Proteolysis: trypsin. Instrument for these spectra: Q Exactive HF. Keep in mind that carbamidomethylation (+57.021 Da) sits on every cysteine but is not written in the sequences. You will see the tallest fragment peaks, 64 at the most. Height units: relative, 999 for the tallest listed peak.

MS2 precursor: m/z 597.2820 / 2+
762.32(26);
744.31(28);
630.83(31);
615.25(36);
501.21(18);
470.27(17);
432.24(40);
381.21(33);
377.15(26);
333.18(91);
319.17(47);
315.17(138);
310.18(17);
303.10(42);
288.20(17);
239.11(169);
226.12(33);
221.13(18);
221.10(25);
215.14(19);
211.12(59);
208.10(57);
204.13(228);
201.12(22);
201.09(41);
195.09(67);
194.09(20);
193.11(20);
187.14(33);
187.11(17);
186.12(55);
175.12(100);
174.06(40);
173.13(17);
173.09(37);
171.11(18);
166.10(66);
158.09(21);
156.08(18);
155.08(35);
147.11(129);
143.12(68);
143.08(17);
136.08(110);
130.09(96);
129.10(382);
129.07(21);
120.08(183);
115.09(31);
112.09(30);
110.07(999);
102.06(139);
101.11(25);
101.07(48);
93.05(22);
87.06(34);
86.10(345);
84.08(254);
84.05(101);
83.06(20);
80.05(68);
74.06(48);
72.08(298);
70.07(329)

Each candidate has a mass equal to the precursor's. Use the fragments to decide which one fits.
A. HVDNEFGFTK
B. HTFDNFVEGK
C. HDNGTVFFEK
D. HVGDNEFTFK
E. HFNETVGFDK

Best fit: B
For the b and y ions, the match counts are 1 for A, 8 for B, 1 for C, 1 for D and 1 for E.

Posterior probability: 99%
Fragment ions: 72.08: Imm-V, 74.06: Imm-T, 84.05: Imm-E-H2O, 84.08: Imm-K-NH3, 87.06: Imm-N, 101.11: Imm-K, 102.06: Imm-E, 110.07: Imm-H, 120.08: Imm-F, 129.10: y1-H2O, 130.09: y1-NH3, 147.11: y1, 186.12: y2-H2O, 187.11: y2-NH3, 204.13: y2, 211.12: a2, 221.10: b2-H2O, 239.11: b2, 315.17: y3-H2O, 333.18: y3, 377.15: int(FDN), 432.24: y4, 501.21: b4, 615.25: b5, 744.31: b6-H2O, 762.32: b6